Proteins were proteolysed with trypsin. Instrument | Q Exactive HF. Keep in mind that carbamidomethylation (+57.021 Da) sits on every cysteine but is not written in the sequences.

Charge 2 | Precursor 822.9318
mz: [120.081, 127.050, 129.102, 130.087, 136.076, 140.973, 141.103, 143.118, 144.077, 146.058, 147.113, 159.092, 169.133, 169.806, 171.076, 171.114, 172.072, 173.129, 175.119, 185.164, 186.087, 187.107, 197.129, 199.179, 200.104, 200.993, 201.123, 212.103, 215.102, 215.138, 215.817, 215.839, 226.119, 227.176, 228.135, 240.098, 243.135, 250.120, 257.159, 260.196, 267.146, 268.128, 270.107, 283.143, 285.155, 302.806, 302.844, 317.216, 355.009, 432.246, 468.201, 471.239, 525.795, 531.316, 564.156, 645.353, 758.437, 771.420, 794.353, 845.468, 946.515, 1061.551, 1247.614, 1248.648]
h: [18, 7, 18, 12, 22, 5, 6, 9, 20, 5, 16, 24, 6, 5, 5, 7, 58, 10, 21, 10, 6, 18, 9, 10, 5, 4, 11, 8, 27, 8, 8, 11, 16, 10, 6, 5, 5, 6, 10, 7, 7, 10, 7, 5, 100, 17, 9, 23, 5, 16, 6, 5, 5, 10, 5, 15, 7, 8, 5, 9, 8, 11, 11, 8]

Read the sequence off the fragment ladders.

Since the precursor at m/z 822.9318 has charge 2+, its neutral mass is 1643.849 Da.

y ladder, starting at 19.018 for water plus a proton, read from the C-terminus:
y1 147.113: +128.095 = K
y2 260.196: +113.083 = L/I
y3 317.216: +57.020 = G
y4 432.246: +115.030 = D
y5 531.316: +99.070 = V
y6 645.353: +114.037 = N
y7 758.437: +113.084 = L/I
y8 845.468: +87.031 = S
y9 946.515: +101.047 = T
y10 1061.551: +115.036 = D
y11 1247.614: +186.063 = W
How far from the last y ion to MH+? 397.24 = residues not identified by this step

From the N-terminus, the b series, with one proton (1.007) as its origin:
b2 172.072: +171.065 = a mass that would fit G + N
b3 285.155: +113.083 = L/I

b 285.155 plus y 1247.614 differs from the neutral mass plus two protons by 113.09 = L/I

So far the sequence reads <171.065>LLWDTSLNVDGLK, with masses in place of the unread parts. Each L may be isoleucine.

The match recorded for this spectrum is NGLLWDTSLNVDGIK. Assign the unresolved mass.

171.065 = NG (calculated 171.064)
Whole peptide: calculated 1643.852 Da, measured 1643.849.

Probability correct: 99%
Peaks accounted for: 147.113 (y1), 260.196 (y2), 317.216 (y3), 432.246 (y4), 531.316 (y5), 645.353 (y6), 758.437 (y7), 845.468 (y8), 946.515 (y9), 1061.551 (y10), 1247.614 (y11), 172.072 (b2), 285.155 (b3), 129.102 (y1-H2O), 130.087 (y1-NH3), 267.146 (b3-H2O), 268.128 (b3-NH3), 144.077 (a2), 257.159 (a3), 143.118 (GL-CO internal), 171.114 (GL internal), 173.129 (SL-CO internal), 187.107 (VD-CO internal), 199.179 (LL-CO internal), 201.123 (SL internal), 215.102 (VD internal), 227.176 (LL internal), 228.135 (LN internal), 159.092 (W immonium)